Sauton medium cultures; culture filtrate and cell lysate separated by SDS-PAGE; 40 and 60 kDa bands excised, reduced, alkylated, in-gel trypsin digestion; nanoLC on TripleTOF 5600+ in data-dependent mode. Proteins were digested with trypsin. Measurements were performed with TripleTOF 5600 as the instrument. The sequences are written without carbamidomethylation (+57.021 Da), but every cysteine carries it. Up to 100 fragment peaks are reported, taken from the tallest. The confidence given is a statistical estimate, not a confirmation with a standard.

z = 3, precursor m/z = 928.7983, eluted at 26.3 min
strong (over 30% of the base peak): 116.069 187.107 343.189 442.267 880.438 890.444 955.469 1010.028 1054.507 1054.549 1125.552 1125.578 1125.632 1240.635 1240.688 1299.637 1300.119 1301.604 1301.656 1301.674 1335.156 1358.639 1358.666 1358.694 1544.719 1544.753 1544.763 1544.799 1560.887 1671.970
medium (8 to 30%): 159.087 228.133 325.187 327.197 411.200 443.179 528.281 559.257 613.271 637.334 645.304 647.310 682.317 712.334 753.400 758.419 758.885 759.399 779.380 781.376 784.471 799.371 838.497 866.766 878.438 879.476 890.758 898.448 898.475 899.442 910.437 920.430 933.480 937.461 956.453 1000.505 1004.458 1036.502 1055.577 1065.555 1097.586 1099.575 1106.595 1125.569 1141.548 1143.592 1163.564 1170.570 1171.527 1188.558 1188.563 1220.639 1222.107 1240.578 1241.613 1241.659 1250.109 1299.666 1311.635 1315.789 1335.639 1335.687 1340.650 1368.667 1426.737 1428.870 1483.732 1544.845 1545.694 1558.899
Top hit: GTAGAAVQSM[Oxidation]NLALGWPETDGLSVVGVAP (prob. 0.90)
Modified residues: oxidation on M10
Chemical formula: C121H194N32O41S
Calculated mass: 2783.3800 Da
Error: -2.5 ppm
Backbone bonds with an ion: 11 of 28
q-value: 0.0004
Peak assignments: {"1544.75": "b16", "1240.64": "y13", "1125.58": "y12-H2O", "187.11": "y2", "1358.67": "b15", "116.07": "y1", "343.19": "y4", "442.27": "y5", "1301.66": "b14", "1188.56": "b13", "1483.73": "y15", "1340.65": "b15-H2O", "325.19": "y4-H2O", "443.18": "int(PETD)", "1426.74": "y14", "528.28": "b7", "228.13": "int(GVA)", "1171.53": "b13-NH3", "1004.46": "b11", "1170.57": "b13-H2O", "327.20": "int(VGVA)", "1143.59": "y12", "411.20": "b6-H2O"}